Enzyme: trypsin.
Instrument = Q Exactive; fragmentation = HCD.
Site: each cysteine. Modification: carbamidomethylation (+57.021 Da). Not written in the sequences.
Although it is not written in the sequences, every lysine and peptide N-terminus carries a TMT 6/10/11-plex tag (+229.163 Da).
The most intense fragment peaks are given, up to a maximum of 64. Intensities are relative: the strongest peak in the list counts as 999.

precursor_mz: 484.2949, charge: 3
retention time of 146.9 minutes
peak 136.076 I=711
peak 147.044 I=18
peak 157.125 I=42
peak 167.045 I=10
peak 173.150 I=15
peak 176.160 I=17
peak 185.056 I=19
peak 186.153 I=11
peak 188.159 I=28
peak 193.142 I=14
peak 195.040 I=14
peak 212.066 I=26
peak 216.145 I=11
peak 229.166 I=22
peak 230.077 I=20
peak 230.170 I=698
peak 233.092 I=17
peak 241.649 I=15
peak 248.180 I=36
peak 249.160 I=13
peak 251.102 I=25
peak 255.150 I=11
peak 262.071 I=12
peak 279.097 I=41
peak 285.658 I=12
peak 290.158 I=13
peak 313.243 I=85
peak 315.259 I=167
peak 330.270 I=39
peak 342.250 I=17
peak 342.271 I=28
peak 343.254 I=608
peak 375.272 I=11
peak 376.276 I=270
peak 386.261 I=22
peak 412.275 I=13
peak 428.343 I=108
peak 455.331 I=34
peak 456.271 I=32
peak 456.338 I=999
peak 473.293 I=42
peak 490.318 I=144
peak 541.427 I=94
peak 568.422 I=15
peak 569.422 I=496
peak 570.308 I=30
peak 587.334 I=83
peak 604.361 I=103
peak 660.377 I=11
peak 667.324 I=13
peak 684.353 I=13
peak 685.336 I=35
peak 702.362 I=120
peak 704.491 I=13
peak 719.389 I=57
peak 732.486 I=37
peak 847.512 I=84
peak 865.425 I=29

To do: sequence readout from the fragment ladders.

The 3+ precursor ion, m/z 484.2949, has neutral mass 1449.863 Da.

y series, read from the C-terminus, starting from water plus a proton (19.018):
y1 376.276: +357.258 = K(+229.16)
y2 490.318: +114.042 = N
y3 604.361: +114.043 = N
y4 719.389: +115.028 = D
Last y ion to whole peptide (MH+): 731.48 = a gap of unknown composition

b-ion ladder, read starting at the N-terminus, from a single proton (1.007):
b1 343.254: +342.247 = L/I with the terminal +229.16
b2 456.338: +113.084 = L/I
b3 569.422: +113.084 = L/I
b4 732.486: +163.064 = Y
b5 847.512: +115.026 = D
MH+ less water exceeds the last b ion by 585.35, corresponding to a gap of unknown composition

Result: LLIYDNNK, 1449.860 Da (calculated). The masses do not tell L from I, so that choice is not read from the ladders.

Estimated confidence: 0.99
Matched peaks:
- immonium Y, 136.08
- internal DN, 230.08
- whole tag, 230.17
- internal YD-CO, 251.10
- internal YD, 279.10
- a1, 315.26
- b1, 343.25
- y1, 376.28
- a2, 428.34
- b2, 456.34
- y2-NH3, 473.29
- y2, 490.32
- a3, 541.43
- b3, 569.42
- y3-NH3, 587.33
- y3, 604.36
- y4-NH3, 702.36
- a4, 704.49
- y4, 719.39
- b4, 732.49
- b5, 847.51
- y5-NH3, 865.43